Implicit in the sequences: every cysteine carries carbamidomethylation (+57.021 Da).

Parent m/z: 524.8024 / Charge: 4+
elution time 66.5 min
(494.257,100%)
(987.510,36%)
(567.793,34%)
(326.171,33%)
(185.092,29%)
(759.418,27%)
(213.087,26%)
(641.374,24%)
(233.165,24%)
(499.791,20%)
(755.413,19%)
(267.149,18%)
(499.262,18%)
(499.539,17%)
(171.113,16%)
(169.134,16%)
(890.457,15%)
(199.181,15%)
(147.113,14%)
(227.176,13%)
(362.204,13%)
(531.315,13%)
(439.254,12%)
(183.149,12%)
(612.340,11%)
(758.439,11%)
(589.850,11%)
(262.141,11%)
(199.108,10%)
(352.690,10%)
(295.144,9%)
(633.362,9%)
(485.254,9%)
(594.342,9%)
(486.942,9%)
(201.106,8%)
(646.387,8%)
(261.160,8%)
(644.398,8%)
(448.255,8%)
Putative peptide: TPVEAVAHILGIHNLGLVDK - high, 90%
Chemical formula: C95H158N26O27 | Precursor error: +0.7 ppm | Matched intensity: 24% | Backbone bonds with an ion: 10 of 19 | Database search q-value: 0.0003 | Species: Psylliodes chrysocephalus | Order not fixed by the main ion series: V3-H8, L10-I12, G16-V18
Ions assigned:
- y19^4+ 13C, 499.791
- y19^4+, 499.539
- a2, 171.113
- y1, 147.113
- y5, 531.315
- y8-H2O^2+, 439.254
- y7, 758.439
- y11^2+, 589.850
- y2, 262.141
- b2, 199.108
- y18^3+, 633.362
- y12^2+, 646.387
- y6, 644.398
- y8^2+, 448.255
Likely interfering peptide: DPILFPMFIHSQK, charge 3, m/z 524.95; its peaks: b2 213.087, b3 326.171, y3 362.204, y4 499.262, y6 759.418, y7 890.457, y8 987.510

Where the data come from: The biological material was derived from Psylliodes chrysocephalus. Protease for the digest: trypsin. Instrument = Q Exactive; fragmentation = HCD.